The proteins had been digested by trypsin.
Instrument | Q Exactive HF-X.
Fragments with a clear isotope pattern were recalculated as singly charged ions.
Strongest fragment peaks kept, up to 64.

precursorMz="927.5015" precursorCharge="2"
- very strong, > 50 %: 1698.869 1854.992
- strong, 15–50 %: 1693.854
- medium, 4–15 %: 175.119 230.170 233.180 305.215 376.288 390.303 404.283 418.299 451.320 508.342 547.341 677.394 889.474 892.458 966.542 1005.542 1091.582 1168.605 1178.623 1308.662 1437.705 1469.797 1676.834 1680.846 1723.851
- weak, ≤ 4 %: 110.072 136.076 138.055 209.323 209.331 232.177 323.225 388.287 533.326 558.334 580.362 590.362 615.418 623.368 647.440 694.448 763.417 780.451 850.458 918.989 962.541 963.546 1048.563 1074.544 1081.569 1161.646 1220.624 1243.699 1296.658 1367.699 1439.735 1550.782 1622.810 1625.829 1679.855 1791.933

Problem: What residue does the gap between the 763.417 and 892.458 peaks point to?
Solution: Gap: 129.041 | Match: glutamate (E) | Residue mass: 129.043

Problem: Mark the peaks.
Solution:
ion	m/z
whole tag	305.22
b6+	1005.54
y1+	175.12
b1+	418.30
b5+	892.46
b2+	547.34
b7+	1168.61
y9+	1091.58
a1+	390.30
b9+	1367.70
Y immonium	136.08
b4+	763.42
y5+	558.33
y8+ M+1	963.55
b8+	1296.66
y8+	962.54
y10+	1220.62
precursor-NH3++	918.99

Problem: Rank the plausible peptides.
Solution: [TMTpro]-LESEELYQAAIQR 0.99

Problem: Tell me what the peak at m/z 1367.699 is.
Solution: That peak, m/z 1367.699, is b9+: the first 9 residues (LESEELYQA), charge 1+.